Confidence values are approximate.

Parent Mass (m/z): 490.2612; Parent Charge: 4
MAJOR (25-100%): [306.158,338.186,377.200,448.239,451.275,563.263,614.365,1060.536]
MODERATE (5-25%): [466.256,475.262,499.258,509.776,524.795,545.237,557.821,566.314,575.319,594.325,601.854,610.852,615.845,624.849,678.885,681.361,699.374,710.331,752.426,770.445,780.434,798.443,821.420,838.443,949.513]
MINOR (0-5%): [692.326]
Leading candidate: TVHIPSGEKLSVFDAAMR (0.99)
PTMs: none
Formula: C86H140N24O26S
Monoisotopic mass: 1957.0091 Da
Precursor error: +3.3 ppm
Matched intensity: 65%
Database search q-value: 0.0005
Order not fixed by the main ion series: T1-H3, P5-E8, L10-S11, M17-R18
Peak assignments: {"306.158": "y2+", "338.186": "b3+", "377.200": "y3+", "448.239": "y4+", "451.275": "b4+", "466.256": "b9-H2O++", "475.262": "b9++", "563.263": "y5+", "566.314": "b11-H2O++", "575.319": "b11++", "615.845": "b12-H2O++", "624.849": "b12++", "692.326": "y6-H2O+", "710.331": "y6+", "821.420": "b8+", "949.513": "b9+"}

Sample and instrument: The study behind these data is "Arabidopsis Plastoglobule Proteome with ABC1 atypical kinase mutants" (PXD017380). The biological source of the sample is Arabidopsis thaliana. Sample details: strain: Col-0; time: 2.5 weeks growth; medium: soil, 16 hour photoperiod. Proteins were proteolysed with trypsin. Run on Q Exactive.